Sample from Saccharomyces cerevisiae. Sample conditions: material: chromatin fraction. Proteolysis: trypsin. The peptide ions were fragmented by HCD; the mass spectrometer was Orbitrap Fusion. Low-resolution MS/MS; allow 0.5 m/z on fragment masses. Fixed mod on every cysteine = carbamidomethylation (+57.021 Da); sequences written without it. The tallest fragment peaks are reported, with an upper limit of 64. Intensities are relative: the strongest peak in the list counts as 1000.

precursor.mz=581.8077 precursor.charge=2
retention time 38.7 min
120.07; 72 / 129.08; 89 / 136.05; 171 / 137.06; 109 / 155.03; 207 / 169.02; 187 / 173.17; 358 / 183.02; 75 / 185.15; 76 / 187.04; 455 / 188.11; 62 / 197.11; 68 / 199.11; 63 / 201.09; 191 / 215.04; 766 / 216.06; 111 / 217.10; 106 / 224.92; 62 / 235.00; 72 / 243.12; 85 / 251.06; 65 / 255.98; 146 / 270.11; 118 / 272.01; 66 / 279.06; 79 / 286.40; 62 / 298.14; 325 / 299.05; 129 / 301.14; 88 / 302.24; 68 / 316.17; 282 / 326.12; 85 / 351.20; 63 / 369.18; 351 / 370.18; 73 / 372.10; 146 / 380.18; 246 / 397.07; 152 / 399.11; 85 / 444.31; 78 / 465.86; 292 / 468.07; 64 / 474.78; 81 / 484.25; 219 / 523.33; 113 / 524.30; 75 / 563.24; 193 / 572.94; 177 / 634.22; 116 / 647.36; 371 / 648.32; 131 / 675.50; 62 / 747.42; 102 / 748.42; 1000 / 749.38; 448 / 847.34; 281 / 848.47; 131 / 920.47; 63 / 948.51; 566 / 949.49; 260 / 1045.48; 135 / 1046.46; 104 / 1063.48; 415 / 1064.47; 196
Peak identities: 748.42 [y6], 215.04 [b2], 948.51 [y8], 187.04 [a2], 749.38 [y6 13C], 1063.48 [y9], 647.36 [y5], 369.18 [y3], 298.14 [b3-H2O], 465.86 [y8-H2O++], 316.17 [b3], 847.34 [y7], 949.49 [y8 13C], 484.25 [y4], 155.03 [y1], 1064.47 [y9 13C], 572.94 [p-H2O++], 136.05 [Imm-Y], 397.07 [b4-H2O], 255.98 [y2], 1045.48 [y9-H2O], 648.32 [y5 13C], 848.47 [y7 13C], 523.33 [y9-H2O++], 474.78 [y8++], 370.18 [y3 13C], 197.11 [b2-H2O], 351.20 [y3-H2O]
What it could be: {"VDTVTYDLTK(+8)": "99%"}
Mods: a heavy SILAC label on K10 | Chemical formula: C45[13C]6H83N9[15N]2O19 | Calculated mass: 1161.6009 Da | Precursor mass error: -0.0 ppm | Bonds covered: 9 of 9 | Species: Saccharomyces cerevisiae | Stretches of unproven order: none